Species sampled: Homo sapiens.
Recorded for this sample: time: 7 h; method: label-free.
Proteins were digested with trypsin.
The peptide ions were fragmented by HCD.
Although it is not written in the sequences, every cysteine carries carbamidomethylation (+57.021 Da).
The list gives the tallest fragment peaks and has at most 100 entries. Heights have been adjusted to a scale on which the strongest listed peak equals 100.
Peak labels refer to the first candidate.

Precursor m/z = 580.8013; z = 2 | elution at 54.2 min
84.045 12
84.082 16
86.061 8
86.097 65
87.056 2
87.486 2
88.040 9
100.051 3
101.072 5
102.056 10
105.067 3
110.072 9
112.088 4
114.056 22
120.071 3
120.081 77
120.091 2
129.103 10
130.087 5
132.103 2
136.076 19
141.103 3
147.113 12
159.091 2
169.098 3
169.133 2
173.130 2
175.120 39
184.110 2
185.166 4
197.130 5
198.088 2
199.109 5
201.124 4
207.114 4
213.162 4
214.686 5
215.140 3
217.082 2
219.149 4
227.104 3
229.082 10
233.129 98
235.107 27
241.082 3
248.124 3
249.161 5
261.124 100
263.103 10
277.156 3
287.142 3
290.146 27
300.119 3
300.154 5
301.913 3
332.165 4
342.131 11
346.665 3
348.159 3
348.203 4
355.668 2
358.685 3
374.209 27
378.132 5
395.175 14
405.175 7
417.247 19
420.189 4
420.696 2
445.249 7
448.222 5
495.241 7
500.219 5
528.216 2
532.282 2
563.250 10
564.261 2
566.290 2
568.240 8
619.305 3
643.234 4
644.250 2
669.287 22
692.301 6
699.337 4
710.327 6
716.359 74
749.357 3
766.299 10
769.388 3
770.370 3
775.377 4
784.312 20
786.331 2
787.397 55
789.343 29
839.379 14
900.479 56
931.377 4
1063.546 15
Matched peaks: 175.120 -> y1 +R | 417.247 -> y3 +LE | 619.305 -> y5 +SD | 716.359 -> y6 +P | 358.685 -> y6++ | 787.397 -> y7 +A | 900.479 -> y8 +I | 1063.546 -> y9 +Y | 261.124 -> b2 +PY | 374.209 -> b3 +I | 445.249 -> b4 +A | 699.337 -> y6-NH3 | 769.388 -> y7-H2O | 770.370 -> y7-NH3 | 233.129 -> a2 | 141.103 -> AP-CO internal | 169.098 -> AP internal | 249.161 -> YI-CO internal | 277.156 -> YI internal | 300.119 -> PSD internal | 84.045 -> immonium E-H2O | 86.097 -> immonium L/I | 88.040 -> immonium D | 102.056 -> immonium E | 112.088 -> immonium R-NH3 | 136.076 -> immonium Y
Interpretation: PYIAPSDLER
P(correct): 99%
Lower-ranked matches: n/a
Explained intensity: 54%
Bonds covered: 7 of 9
Source protein: Atlastin-2 (ATL2, Q8NHH9)
Taxon: Homo sapiens
Measured neutral mass: 1159.588 Da
Residues the ladder does not order: S6-D7, L8-E9